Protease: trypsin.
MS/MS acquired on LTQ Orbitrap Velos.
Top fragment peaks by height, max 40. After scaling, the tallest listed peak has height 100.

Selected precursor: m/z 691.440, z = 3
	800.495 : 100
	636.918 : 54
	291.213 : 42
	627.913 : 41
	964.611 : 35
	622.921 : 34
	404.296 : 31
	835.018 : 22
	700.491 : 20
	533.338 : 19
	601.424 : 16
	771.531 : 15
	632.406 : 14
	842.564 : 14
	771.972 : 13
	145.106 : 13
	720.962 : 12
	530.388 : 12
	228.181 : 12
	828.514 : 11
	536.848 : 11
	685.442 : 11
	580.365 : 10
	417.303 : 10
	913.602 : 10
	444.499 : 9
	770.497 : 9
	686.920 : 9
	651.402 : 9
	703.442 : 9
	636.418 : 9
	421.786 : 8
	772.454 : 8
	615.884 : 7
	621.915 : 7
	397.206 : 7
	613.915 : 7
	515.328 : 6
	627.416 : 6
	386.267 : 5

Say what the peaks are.
| m/z | ion |
|---|---|
| 291.213 | y1 |
| 404.296 | y2 |
| 533.338 | y3 |
| 632.406 | y4 |
| 703.442 | y5 |
| 800.495 | y6 |
| 536.848 | y7++ |
| 580.365 | y8++ |
| 615.884 | y9++ |
| 651.402 | y10++ |
| 686.920 | y11++ |
| 771.972 | y13++ |
| 828.514 | y14++ |
| 417.303 | b1 |
| 530.388 | b2 |
| 601.424 | b3 |
| 700.491 | b4 |
| 771.531 | b5 |
| 386.267 | b5++ |
| 842.564 | b6 |
| 421.786 | b6++ |
| 913.602 | b7 |
| 636.918 | b9++ |
| 685.442 | b10++ |
| 720.962 | b11++ |
| 770.497 | b12++ |
| 835.018 | b13++ |
| 515.328 | y3-H2O |
| 627.913 | b9-H2O++ |
| 397.206 | internal PAVE |

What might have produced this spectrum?
(itraq4)-K(itraq4)IAVAAASK(itraq4)PAVEIK(itraq4) (confidence 90%)

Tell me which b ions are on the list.
b1, b2, b3, b4, b5, b6, b7, b9, b10, b11, b12 and b13.

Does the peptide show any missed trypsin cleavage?
n = 1; after K1.